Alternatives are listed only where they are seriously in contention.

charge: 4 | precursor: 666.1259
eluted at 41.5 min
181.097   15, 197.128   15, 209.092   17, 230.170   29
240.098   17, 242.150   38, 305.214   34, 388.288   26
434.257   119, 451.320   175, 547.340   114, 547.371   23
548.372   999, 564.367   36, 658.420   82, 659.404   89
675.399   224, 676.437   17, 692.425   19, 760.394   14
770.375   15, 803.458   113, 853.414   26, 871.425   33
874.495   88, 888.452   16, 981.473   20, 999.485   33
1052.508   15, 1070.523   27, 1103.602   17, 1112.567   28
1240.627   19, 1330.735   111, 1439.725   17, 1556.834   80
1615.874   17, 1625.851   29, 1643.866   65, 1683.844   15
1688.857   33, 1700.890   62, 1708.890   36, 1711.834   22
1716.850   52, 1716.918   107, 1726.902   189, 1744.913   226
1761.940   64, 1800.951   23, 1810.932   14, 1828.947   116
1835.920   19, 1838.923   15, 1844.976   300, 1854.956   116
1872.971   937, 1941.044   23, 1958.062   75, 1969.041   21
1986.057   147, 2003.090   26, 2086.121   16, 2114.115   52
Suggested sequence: (tmtpro)-ELQQAQTARPESTQIQPK(tmtpro), very high
Mods: a TMTpro tag on the N-terminus and a TMTpro tag on K18
Chemical formula: C102[13C]14H195N29[15N]4O37
Calculated monoisotopic mass: 2660.4743 Da
Mass error: +0.1 ppm
Matched intensity: 82%
Backbone bonds with an ion: 14 of 17
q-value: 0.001
Protein: PIH1 domain-containing protein 1 (Pih1d1, Q4V7F5)
Location: 34-51
Species: Rattus norvegicus
Measured neutral mass: 2660.474 Da
Residues whose order the peaks leave open: Q6-T7, A8-R9, P10-E11
Labelled peaks: y1 451.320, y2 548.372, y3 676.437, b1 434.257, b2 547.340, b3 675.399, b4 803.458, b5 874.495, b7 1103.602, b9 1330.735, b11 1556.834, b12 1643.866, b13 1744.913, b14 1872.971, b15 1986.057, b16 2114.115, y3-18 658.420, y3-17 659.404, b12-18 1625.851, b13-18 1726.902, b14-18 1854.956, b15-17 1969.041, a12 1615.874, a13 1716.918, a14 1844.976, a15 1958.062, a16 2086.121, internal-LQ 242.150, cleaved tag 305.214

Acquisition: The sample was prepared from Rattus norvegicus. Recorded for this sample: material: hippocampus; time: young adult (8 weeks old at start); tmt mix: ethanol gavage and water gavage rats; fraction: 22. The proteins underwent trypsin digestion. The mass spectrometer used for acquisition was Q Exactive HF.